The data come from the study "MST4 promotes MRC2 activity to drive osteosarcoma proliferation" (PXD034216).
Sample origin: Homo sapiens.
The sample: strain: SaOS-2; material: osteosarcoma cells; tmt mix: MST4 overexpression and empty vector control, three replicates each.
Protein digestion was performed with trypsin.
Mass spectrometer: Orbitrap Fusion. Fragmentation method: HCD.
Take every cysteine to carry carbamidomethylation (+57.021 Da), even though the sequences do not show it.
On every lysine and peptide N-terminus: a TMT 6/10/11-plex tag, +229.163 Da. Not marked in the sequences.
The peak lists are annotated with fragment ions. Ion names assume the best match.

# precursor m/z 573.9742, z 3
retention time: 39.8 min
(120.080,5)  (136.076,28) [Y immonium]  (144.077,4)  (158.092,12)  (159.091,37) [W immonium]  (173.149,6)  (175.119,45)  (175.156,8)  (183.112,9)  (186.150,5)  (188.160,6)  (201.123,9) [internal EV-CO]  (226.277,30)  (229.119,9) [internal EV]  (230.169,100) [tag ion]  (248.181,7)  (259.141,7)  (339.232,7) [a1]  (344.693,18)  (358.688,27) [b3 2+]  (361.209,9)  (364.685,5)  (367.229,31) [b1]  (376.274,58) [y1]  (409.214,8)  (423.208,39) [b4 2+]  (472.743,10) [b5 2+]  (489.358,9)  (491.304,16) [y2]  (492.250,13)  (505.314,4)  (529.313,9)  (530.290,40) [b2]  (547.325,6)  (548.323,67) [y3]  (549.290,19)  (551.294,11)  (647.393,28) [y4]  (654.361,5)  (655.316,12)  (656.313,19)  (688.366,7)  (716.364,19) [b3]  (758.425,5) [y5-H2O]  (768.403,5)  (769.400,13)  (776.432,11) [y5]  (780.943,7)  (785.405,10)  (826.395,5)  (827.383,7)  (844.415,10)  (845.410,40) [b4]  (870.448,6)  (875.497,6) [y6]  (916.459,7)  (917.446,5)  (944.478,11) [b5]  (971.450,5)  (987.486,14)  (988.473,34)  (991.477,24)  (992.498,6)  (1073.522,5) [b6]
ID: HYWEVEVGDK, secure
Modifications: only the fixed ones | Elemental formula: C74[13C]8H120N16[15N]2O22 | Calculated monoisotopic mass: 1718.9034 Da | Share of listed intensity explained: 57% | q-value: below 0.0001 | Measured neutral mass: 1718.901 Da